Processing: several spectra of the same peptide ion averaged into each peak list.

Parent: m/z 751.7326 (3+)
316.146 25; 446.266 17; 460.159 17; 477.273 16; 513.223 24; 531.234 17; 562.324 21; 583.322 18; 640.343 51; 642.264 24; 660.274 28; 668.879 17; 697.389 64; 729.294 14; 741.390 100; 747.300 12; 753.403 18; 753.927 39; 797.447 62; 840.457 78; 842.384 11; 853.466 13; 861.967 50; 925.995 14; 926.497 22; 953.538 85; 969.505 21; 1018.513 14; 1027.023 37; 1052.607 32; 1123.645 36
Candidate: TVDSQESLGGGVAVLVTGHLTGR
Posterior probability: 0.99
Alternative assignments: none close
Modifications: none
Backbone bonds with an ion: 16 of 22
Residues the ladder does not order: T1-V2, G10-V12, L20-R23
Identified fragments:
316.146  b3
446.266  y4
460.159  int. DSQE
477.273  y9^2
513.223  b5-H2O
531.234  b5
562.324  y11^2
583.322  y5
640.343  y6
642.264  b6-H2O
660.274  b6
668.879  y14^2
697.389  y15^2
729.294  b7-H2O
741.390  y7
747.300  b7
753.927  y16^2
797.447  y17^2
840.457  y8
842.384  b8-H2O
861.967  y18^2
925.995  y19^2
926.497  y19^2 isotope
953.538  y9
969.505  y20^2
1018.513  y21-NH3^2
1027.023  y21^2
1052.607  y10
1123.645  y11

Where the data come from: Organism: Zea mays. MS2 fragmentation method: CID.